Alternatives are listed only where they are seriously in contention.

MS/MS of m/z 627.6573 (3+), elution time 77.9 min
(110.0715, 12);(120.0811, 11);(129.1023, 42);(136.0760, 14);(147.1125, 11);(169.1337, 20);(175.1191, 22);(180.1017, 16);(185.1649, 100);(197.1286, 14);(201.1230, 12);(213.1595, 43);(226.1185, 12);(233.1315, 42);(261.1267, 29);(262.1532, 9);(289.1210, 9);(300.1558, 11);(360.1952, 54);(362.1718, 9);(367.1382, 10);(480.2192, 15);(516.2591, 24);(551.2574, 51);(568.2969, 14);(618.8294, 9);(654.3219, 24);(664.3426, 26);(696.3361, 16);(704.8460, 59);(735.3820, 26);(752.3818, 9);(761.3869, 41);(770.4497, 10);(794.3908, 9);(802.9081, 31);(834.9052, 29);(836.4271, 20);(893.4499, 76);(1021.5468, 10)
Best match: KASNRSWNNLYC(cam)VLR, outside chance, 20% / TN(deam)KKTGQPMINLYTDR, outside chance, 15% / other, favoured, 65%
Precursor neutral mass: 1879.950 Da
Peak annotations for the first candidate:
136.0760  immonium Y
175.1191  y1
654.3219  y10-NH3^2

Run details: The biological source of the sample is Mus musculus. Experimental condition: genotype: wild type; material: skeletal muscle; extract: integral membrane fraction (carbonate-extracted); time: adult. Protein digestion was performed with trypsin.